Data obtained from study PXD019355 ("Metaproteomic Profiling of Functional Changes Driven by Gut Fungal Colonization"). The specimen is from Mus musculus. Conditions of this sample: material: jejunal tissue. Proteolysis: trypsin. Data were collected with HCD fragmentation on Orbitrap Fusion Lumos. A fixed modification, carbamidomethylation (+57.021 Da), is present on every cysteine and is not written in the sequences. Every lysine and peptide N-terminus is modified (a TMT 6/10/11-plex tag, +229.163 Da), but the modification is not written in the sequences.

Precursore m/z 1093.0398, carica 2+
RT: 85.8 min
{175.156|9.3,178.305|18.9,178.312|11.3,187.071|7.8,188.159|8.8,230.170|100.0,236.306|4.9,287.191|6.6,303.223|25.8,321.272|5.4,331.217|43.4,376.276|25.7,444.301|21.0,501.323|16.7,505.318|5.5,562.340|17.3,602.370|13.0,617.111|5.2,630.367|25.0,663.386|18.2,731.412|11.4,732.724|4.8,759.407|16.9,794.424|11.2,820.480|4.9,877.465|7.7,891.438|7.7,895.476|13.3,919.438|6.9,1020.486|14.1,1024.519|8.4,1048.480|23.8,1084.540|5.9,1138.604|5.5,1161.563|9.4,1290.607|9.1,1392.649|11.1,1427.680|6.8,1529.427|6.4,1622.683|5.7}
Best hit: TLGEECELETMTGEK
Assignment confidence: near certain
PTMs: only the fixed ones
Molecular formula: C85[13C]8H155N19[15N]2O34S2
Calculated mass: 2184.0696 Da
Mass error: -2.1 ppm
Source protein: Fatty acid-binding protein, liver (Fabp1, P12710)
Location: 64-78
Taxon: Mus musculus
Observed mass: 2184.065 Da
Order not shown by the fragments: none
Fragment ions:
376.276	y1
505.318	y2
562.340	y3
663.386	y4
794.424	y5
895.476	y6
1024.519	y7
331.217	b1
444.301	b2
501.323	b3
630.367	b4
759.407	b5
919.438	b6
1048.480	b7
1161.563	b8
1290.607	b9
877.465	y6-H2O
303.223	a1
602.370	a4
731.412	a5
891.438	a6
1020.486	a7
187.071	internal GE
230.170	intact tag